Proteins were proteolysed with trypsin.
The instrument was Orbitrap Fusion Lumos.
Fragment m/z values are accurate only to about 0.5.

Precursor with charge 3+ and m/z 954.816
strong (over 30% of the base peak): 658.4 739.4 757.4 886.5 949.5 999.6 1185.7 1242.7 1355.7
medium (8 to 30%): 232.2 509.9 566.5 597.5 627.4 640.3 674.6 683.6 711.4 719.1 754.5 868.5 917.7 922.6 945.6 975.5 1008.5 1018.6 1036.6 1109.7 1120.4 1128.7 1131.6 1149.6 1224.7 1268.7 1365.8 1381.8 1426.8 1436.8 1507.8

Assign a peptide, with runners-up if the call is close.
NLHC[+57.0215]DVPISITDAALGGELEVPTLDGR - confident

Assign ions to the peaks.
1242.7 is y12, 658.4 is y6, 739.4 is b6, 1185.7 is y11, 757.4 is y7, 886.5 is y8, 999.6 is y9, 949.5 is b8, 1355.7 is y13, 719.1 is b13^2, 1018.6 is b9-H2O, 640.3 is b5, 1036.6 is b9, 1149.6 is b10, 1507.8 is b14, 1436.8 is b13, 1131.6 is b10-H2O, 1128.7 is y10, 1365.8 is b12 or y26-H2O^2, 683.6 is b12^2, 754.5 is b14^2, 1426.8 is y14, 1008.5 is a9, 1224.7 is y12-H2O, 232.2 is y2, 711.4 is a6

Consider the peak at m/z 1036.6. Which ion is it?
m/z 1036.6 is due to b9, that is, the first 9 residues (NLHCDVPIS), charge 1+.

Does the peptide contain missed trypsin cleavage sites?
There are none.

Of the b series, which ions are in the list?
b5, b6, b8, b9, b10, b12, b13 and b14.